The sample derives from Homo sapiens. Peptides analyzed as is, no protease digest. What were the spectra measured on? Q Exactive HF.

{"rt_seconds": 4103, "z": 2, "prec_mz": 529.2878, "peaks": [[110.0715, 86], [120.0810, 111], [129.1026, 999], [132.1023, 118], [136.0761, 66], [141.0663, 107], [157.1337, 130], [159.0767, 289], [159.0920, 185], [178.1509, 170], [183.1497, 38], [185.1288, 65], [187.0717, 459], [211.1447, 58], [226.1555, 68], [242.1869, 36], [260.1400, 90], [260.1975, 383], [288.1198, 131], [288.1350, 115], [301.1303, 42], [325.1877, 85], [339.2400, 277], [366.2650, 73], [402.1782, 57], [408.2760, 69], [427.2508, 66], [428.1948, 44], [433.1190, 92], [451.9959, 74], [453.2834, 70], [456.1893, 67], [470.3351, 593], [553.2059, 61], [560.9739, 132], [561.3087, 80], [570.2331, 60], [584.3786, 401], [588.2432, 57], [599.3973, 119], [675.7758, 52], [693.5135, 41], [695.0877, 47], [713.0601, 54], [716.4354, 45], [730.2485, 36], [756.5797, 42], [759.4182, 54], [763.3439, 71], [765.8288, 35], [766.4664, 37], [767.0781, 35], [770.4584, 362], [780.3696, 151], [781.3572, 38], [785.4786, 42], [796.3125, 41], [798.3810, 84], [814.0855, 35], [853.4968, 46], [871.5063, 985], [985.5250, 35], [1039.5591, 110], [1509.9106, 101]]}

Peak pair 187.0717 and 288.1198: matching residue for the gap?
Observed 101.0481, residue mass 101.0477, matched to threonine (T).

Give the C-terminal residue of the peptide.
L/I = leucine or isoleucine.

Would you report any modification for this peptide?
None.

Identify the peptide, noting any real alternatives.
GETWNPLKL
Probability correct: 0.99
Also possible: none found

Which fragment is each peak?
871.5063 y7 | 470.3351 y4 | 187.0717 b2 | 584.3786 y5 | 260.1975 y2 | 770.4584 y6 | 159.0767 a2 | 339.2400 internal-PLK | 159.0920 Imm-W | 780.3696 b7-H2O | 288.1198 b3 | 132.1023 y1 | 288.1350 internal-TW | 260.1400 internal-TW-CO | 325.1877 internal-NPL | 798.3810 b7 | 453.2834 internal-NPLK | 456.1893 b4-H2O | 427.2508 y7-H2O 2+ | 570.2331 b5-H2O | 211.1447 internal-PL | 588.2432 b5 | 402.1782 internal-TWN | 853.4968 y7-H2O | 301.1303 internal-WN | 183.1497 internal-PL-CO | 781.3572 b7-NH3 | 242.1869 y2-H2O

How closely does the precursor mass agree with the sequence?
Calculated m/z: 529.2875; error: +0.6 ppm.